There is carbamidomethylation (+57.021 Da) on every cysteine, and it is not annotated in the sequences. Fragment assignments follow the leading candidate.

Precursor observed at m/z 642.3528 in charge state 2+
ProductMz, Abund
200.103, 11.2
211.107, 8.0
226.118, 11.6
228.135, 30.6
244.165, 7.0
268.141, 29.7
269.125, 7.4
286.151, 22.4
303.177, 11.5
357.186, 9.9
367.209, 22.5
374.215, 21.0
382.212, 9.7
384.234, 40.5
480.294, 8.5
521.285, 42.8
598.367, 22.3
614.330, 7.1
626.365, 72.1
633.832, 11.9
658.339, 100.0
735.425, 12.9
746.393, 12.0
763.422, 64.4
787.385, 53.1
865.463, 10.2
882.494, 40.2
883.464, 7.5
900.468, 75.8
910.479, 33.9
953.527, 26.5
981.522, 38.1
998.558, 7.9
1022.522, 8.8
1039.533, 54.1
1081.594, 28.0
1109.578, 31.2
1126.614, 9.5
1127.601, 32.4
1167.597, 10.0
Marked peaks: 303.18 = y2+ | 374.22 = y3+ | 521.29 = y4+ | 658.34 = y5+ | 787.39 = y6+ | 900.47 = y7+ | 228.14 = b2+ | 384.23 = b3+ | 626.37 = b5+ | 763.42 = b6+ | 382.21 = b6++ | 910.48 = b7+ | 981.52 = b8+ | 1109.58 = b9+ | 286.15 = y2-NH3+ | 357.19 = y3-NH3+ | 1039.53 = y8-NH3+ | 1167.60 = y9-NH3+ | 211.11 = b2-NH3+ | 367.21 = b3-NH3+ | 480.29 = b4-NH3+ | 746.39 = b6-NH3+ | 598.37 = a5+ | 735.43 = a6+ | 882.49 = a7+ | 953.53 = a8+ | 1081.59 = a9+ | 633.83 = precursor-NH3++ | 200.10 = internal AQ
Sequence: VQRLEHFAQR
Chance of being right: 99%
Competing matches: none
Elemental formula: C56H90N20O15; Theoretical neutral mass: 1282.6895 Da; Precursor mass error: +1.2 ppm; Bonds covered: 8 of 9; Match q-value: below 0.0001; Protein: Uncharacterized protein (LMXM_32_2440, E9B483); Residues: 158-167; Taxon: Leishmania mexicana; Order not fixed by the main ion series: V1-Q2

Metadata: The sample derives from Leishmania mexicana MHOM/GT/2001/U1103. Conditions of this sample: strain: MHOM/GT/2001/U1103 Cas9 T7; material: flagellar skeletons (axonemes) of promastigotes; genotype: parental (Cas9 T7); extract: detergent- and salt-insoluble flagellar skeleton fraction. The proteins underwent trypsin digestion. Data were collected with HCD fragmentation on Q Exactive.